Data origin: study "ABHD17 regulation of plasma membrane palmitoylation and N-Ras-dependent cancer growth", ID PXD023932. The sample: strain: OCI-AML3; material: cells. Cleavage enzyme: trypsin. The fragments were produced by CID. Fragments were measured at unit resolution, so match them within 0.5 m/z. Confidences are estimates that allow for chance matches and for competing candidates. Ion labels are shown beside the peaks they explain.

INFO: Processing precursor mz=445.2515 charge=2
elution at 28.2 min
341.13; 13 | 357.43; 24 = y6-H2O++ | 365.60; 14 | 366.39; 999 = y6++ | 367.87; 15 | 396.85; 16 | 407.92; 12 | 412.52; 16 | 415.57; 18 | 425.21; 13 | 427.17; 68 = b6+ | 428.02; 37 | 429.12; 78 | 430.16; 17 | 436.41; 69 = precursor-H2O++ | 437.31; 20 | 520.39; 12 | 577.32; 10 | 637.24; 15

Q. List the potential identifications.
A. SAPGGGSK[TMT6plex] (0.95)